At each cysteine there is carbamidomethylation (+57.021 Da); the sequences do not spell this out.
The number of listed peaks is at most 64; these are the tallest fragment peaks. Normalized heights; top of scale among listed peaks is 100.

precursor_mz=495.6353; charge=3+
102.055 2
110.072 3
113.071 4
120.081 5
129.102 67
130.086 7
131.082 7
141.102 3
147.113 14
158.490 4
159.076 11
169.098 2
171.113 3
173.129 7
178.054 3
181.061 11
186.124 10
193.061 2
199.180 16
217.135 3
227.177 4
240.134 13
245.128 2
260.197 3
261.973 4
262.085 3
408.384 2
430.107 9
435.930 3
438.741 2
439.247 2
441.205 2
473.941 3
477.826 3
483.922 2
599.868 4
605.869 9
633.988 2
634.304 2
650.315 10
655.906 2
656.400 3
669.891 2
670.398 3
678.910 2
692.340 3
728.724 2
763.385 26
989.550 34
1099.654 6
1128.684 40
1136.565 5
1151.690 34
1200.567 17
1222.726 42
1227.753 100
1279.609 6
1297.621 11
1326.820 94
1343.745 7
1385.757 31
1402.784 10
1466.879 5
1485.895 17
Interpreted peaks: 147.11 y1 +K; 260.20 y2 +I; 1128.68 y10; 1227.75 y11 +V; 1326.82 y12 +V; 159.08 b2 +GT; 669.89 b13^2+; 129.10 y1-H2O; 130.09 y1-NH3; 605.87 y11-NH3^2+; 240.13 b3-H2O; 131.08 a2; 102.06 immonium E; 670.40 b13^2+ isotope
First choice: GTVVTGRVERGIIK [fairly confident]
Modifications: none | Formula: C64H117N21O19 | Theoretical neutral mass: 1483.8835 Da

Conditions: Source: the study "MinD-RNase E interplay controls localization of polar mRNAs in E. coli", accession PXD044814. The biological material was derived from Escherichia coli. enzyme=trypsin. Note that the instrument was Q Exactive Plus. Note that fragments of known charge are reported as if singly charged.